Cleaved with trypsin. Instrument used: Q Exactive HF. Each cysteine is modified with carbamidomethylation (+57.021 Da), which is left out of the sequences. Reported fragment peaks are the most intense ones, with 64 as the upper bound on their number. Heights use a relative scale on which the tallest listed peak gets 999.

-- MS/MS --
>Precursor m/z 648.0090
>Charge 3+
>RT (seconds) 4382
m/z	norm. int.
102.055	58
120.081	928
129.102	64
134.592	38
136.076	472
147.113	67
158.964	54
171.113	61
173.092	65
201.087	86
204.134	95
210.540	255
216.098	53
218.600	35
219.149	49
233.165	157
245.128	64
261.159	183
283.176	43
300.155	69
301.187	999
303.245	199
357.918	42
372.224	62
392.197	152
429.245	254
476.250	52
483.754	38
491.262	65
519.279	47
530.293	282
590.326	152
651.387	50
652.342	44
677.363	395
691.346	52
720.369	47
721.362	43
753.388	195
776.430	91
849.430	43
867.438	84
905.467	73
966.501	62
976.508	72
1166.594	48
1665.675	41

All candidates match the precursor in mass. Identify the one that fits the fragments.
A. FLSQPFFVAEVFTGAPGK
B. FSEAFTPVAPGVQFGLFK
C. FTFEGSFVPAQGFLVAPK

Candidate A. Matches among the b and y ions: 16 for A, 2 for B and 1 for C.

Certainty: high, 99%
Peak labels: 147.113 [y1] | 204.134 [y2] | 301.187 [y3] | 372.224 [y4] | 429.245 [y5] | 530.293 [y6] | 677.363 [y7] | 776.430 [y8] | 905.467 [y9] | 976.508 [y10] | 261.159 [b2] | 476.250 [b4] | 720.369 [b6] | 867.438 [b7] | 966.501 [b8] | 1166.594 [b10] | 129.102 [y1-18] | 283.176 [y3-18] | 849.430 [b7-18] | 233.165 [a2] | 171.113 [int. VA] | 173.092 [int. AE-28] | 201.087 [int. AE] | 216.098 [int. SQ] | 245.128 [int. PF] | 300.155 [int. VAE] | 392.197 [int. PFF] | 491.262 [int. PFFV] | 691.346 [int. PFFVAE] | 102.055 [imm. E] | 120.081 [imm. F]